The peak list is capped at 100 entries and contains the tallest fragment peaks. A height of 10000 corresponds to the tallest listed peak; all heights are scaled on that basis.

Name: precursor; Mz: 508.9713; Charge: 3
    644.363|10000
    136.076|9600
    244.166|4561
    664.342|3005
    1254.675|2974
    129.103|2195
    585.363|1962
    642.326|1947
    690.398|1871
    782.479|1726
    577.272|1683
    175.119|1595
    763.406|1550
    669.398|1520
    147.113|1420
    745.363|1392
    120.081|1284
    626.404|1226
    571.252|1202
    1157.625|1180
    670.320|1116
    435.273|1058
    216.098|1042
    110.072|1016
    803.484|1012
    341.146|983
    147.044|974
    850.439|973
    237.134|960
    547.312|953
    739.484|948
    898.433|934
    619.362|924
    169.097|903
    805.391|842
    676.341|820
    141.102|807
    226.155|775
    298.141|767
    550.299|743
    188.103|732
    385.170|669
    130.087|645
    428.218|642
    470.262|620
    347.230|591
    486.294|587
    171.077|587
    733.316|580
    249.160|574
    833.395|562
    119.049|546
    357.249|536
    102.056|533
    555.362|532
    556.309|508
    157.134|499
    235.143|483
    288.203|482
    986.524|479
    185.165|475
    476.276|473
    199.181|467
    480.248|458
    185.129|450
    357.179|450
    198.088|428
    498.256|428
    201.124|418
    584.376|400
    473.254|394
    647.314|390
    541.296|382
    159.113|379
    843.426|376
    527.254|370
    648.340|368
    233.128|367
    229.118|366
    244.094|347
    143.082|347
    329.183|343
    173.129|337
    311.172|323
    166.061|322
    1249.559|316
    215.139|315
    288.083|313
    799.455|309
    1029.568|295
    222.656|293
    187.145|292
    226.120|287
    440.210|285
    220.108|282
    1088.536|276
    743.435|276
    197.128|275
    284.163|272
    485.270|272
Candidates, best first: {"IKNELALVPAESLK": "98%"}
PTMs: none
Chemical formula: C69H121N17O21
Theoretical neutral mass: 1523.8923 Da
Mass error: -0.1 ppm
Matched intensity: 21%
Cleavages seen: 8 of 13
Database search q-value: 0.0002
Precursor neutral mass: 1523.892 Da
Residues the ladder does not order: I1-E4, L5-A6, S12-L13
Fragment matches:
102.056,imm E
129.103,y1-H2O
130.087,y1-NH3
147.113,y1
347.230,y3
476.276,y4
485.270,b4
547.312,y5
644.363,y6
669.398,b6
743.435,y7
782.479,b7

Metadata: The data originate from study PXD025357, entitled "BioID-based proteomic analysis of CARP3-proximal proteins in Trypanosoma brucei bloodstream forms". The sample comes from Trypanosoma brucei. The study asks which proteins lie close to the flagellar tip protein CARP3, which is needed for social motility and tsetse fly salivary gland colonization in Trypanosoma brucei. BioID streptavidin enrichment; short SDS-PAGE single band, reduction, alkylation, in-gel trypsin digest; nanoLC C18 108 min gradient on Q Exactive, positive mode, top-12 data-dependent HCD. The sample was digested using trypsin. The experiment used Q Exactive as its mass spectrometer. These are deconvoluted peaks, so an ion of higher charge, the precursor included, can appear at its 1+ m/z.